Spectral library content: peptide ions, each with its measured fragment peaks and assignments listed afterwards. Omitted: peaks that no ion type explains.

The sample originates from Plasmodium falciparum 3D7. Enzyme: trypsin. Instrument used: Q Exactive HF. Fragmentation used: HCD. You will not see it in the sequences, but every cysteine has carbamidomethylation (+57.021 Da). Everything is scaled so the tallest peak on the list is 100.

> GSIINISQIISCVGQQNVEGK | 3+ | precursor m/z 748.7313
Peak: 173.129 / 21 <internal SI-CO>; Peak: 183.113 / 22 <internal SI-H2O>; Peak: 186.124 / 27 <y2-H2O+>; Peak: 198.087 / 20 <internal SQ-H2O>; Peak: 199.180 / 30 <internal II-CO>; Peak: 200.138 / 58 <internal IN-CO>; Peak: 201.123 / 32 <internal SI>; Peak: 204.135 / 59 <y2+>
Peak: 216.098 / 92 <internal SQ>; Peak: 227.175 / 26 <internal II>; Peak: 228.134 / 81 <internal IN>; Peak: 240.134 / 78 <b3-H2O+>; Peak: 248.070 / 33 <internal SC>; Peak: 258.145 / 47 <b3+>; Peak: 315.165 / 56 <y3-H2O+>; Peak: 329.181 / 47 <internal ISQ>
Peak: 333.176 / 40 <y3+>; Peak: 341.217 / 24 <internal IIN>; Peak: 342.176 / 21 <internal QNV>; Peak: 432.248 / 27 <y4+>; Peak: 443.225 / 22 <internal NISQ>; Peak: 546.289 / 25 <y5+>; Peak: 598.353 / 20 <b6+>; Peak: 674.342 / 25 <y6+>
Peak: 813.443 / 25 <b8+>; Peak: 842.404 / 20 <y8-NH3+>; Peak: 859.425 / 100 <y8+>; Peak: 958.497 / 35 <y9+>; Peak: 1205.560 / 49 <y11+>
Probability correct: 90%

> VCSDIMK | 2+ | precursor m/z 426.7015
Peak: 60.045 / 4 <Imm-S>; Peak: 72.081 / 100 <Imm-V>; Peak: 84.081 / 25 <Imm-K-NH3>; Peak: 86.097 / 41 <Imm-L/I>; Peak: 88.040 / 4 <Imm-D>; Peak: 104.053 / 7 <Imm-M>; Peak: 129.102 / 26 <y1-H2O+>; Peak: 130.087 / 10 <y1-NH3+>
Peak: 133.043 / 7 <Imm-C(cam)>; Peak: 147.113 / 19 <y1+>; Peak: 232.112 / 3 <a2+>; Peak: 248.070 / 4 <internal CS>; Peak: 260.108 / 3 <b2+>; Peak: 278.154 / 12 <y2+>; Peak: 316.150 / 7 <internal SDI>; Peak: 345.086 / 5 <internal CSD-H2O>
Peak: 363.097 / 22 <internal CSD>; Peak: 391.237 / 4 <y3+>; Peak: 476.183 / 5 <internal CSDI>; Peak: 506.268 / 3 <y4+>; Peak: 593.298 / 5 <y5+>; Peak: 753.330 / 4 <y6+>
Probability correct: 99%

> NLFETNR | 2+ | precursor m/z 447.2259
Peak: 74.061 / 7 <Imm-T>; Peak: 84.045 / 8 <Imm-E-H2O>; Peak: 86.097 / 100 <Imm-L/I>; Peak: 87.056 / 6 <a1+>; Peak: 102.055 / 6 <Imm-E>; Peak: 112.088 / 5 <Imm-R-NH3>; Peak: 120.081 / 35 <Imm-F>; Peak: 158.092 / 5 <y1-NH3+>
Peak: 175.119 / 17 <y1+>; Peak: 200.139 / 45 <a2+>; Peak: 228.134 / 5 <b2+>; Peak: 249.125 / 5 <internal FE-CO>; Peak: 272.136 / 5 <y2-NH3+>; Peak: 277.118 / 4 <internal FE>; Peak: 390.208 / 10 <y3+>; Peak: 519.251 / 12 <y4+>
Peak: 666.320 / 21 <y5+>
Probability correct: 98%

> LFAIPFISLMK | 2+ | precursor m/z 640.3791
Peak: 104.053 / 4 <Imm-M>; Peak: 120.081 / 66 <Imm-F>; Peak: 129.101 / 9 <y1-H2O+>; Peak: 147.112 / 11 <y1+>; Peak: 157.132 / 5 <internal AI-CO>; Peak: 185.127 / 4 <internal AI>; Peak: 201.122 / 7 <internal IS>; Peak: 217.134 / 17 <internal PF-CO>
Peak: 219.111 / 6 <internal FA>; Peak: 233.164 / 80 <a2+>; Peak: 245.128 / 40 <internal PF>; Peak: 261.159 / 100 <b2+>; Peak: 278.153 / 11 <y2+>; Peak: 332.196 / 41 <b3+>; Peak: 358.211 / 19 <internal IPF>; Peak: 391.233 / 5 <y3+>
Peak: 445.242 / 16 <internal PFIS>; Peak: 478.266 / 15 <y4+>; Peak: 591.344 / 8 <y5+>; Peak: 835.477 / 27 <y7+>
Probability correct: 99%